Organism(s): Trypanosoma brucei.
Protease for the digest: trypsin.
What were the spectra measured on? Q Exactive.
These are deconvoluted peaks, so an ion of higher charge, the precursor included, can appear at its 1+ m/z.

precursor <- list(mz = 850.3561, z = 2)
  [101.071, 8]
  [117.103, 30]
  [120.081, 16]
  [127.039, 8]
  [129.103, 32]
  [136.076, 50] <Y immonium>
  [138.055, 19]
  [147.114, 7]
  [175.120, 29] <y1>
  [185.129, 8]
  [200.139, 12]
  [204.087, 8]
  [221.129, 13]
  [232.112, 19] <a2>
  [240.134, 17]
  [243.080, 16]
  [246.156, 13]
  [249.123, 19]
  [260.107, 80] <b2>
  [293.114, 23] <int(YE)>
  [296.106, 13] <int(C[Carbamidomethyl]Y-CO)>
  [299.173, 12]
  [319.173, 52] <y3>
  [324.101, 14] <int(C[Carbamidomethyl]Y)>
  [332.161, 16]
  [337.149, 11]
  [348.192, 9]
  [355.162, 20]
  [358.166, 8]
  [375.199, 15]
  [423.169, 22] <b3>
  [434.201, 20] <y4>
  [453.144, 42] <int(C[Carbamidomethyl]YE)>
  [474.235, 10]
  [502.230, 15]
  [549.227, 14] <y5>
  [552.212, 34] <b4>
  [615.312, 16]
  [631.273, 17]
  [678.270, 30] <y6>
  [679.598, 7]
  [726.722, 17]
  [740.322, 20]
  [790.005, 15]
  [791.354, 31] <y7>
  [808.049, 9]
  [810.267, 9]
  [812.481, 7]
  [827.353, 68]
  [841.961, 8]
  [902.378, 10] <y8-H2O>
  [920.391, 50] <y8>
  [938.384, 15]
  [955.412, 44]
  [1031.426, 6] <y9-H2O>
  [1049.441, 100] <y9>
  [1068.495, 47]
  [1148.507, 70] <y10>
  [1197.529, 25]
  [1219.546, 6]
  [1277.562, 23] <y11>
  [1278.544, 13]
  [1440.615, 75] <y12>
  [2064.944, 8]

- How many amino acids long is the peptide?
  14 residues long.

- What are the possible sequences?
  VC[Carbamidomethyl]YEVEEIEDDGSR
Reliability: confident

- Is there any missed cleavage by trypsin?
  Count: 0.

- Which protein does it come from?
  Myosin heavy chain kinase A, putative (Tb04.3M17.320, Q584K8), residues 56 to 69; number of other genes with the same peptide: 1.

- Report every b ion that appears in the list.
  b2, b3 and b4.